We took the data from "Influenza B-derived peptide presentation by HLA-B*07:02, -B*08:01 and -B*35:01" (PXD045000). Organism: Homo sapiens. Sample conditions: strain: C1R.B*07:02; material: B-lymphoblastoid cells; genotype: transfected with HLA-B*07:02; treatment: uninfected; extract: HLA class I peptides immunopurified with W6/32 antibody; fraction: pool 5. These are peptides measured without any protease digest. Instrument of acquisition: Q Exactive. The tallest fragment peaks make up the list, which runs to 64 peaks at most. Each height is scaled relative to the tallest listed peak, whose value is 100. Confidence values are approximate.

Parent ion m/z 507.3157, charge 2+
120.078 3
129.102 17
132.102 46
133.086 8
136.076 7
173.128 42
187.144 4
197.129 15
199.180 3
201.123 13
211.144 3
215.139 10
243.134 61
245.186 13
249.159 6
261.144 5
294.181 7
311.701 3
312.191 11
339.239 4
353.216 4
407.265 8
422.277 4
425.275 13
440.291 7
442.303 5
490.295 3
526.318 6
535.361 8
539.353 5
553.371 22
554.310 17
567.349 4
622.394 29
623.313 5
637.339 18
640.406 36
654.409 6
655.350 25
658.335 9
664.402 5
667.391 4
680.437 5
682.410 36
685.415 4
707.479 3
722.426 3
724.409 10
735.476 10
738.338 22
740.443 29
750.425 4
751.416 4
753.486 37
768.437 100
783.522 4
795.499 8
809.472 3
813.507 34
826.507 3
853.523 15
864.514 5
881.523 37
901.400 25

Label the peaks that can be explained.
132.102: y(1), 261.144: y(2), 685.415: y(6), 813.507: y(7), 201.123: b(2), 539.353: b(5), 640.406: b(6), 753.486: b(7), 243.134: y(2)-H2O, 795.499: y(7)-H2O, 312.191: b(3)-NH3, 622.394: b(6)-H2O, 311.701: b(6)-H2O²⁺, 735.476: b(7)-H2O, 864.514: b(8)-H2O, 173.128: a(2), 339.239: internal-KPL, 425.275: internal-PLTL

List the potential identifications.
TVKPLTLEL (99%)